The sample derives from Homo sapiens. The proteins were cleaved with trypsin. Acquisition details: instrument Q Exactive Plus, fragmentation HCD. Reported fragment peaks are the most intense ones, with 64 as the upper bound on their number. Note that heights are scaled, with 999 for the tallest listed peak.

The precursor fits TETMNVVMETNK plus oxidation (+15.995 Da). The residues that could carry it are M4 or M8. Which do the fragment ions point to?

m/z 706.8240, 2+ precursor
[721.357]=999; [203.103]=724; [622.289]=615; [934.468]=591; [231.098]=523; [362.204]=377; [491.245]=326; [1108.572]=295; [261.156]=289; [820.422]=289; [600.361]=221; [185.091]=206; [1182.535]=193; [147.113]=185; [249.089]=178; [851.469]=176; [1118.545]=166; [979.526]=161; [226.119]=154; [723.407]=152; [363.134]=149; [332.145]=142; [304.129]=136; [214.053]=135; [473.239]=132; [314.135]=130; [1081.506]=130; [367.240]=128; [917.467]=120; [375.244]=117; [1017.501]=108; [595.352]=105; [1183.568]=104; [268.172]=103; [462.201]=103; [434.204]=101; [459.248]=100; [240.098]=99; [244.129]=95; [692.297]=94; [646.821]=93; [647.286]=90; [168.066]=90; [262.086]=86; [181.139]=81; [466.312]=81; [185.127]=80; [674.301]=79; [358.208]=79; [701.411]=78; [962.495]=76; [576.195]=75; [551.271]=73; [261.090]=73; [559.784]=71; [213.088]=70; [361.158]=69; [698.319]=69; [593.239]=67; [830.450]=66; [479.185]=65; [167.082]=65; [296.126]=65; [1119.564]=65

The modification is placed on M4, which gives TETM(+15.99)NVVMETNK. ion(s): y5 at 622.289, y6 at 721.357 and y8 at 934.468 | fits: M4 | does not fit: M8.

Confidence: 99%
Matched peaks: 147.113: y1 | 261.156: y2 | 362.204: y3 | 491.245: y4 | 622.289: y5 | 721.357: y6 | 820.422: y7 | 934.468: y8 | 1081.506: y9 | 1182.535: y10 | 231.098: b2 | 332.145: b3 | 479.185: b4 | 692.297: b6 | 244.129: y2-NH3 | 473.239: y4-H2O | 1017.501: y9-CH4SO | 647.286: y11-H2O++ | 213.088: b2-H2O | 314.135: b3-H2O | 576.195: b5-NH3 | 203.103: a2 | 698.319: prec-NH3++ | 249.089: int. TM(+15.99) | 261.090: int. ME | 262.086: int. M(+15.99)N | 363.134: int. TM(+15.99)N | 462.201: int. TM(+15.99)NV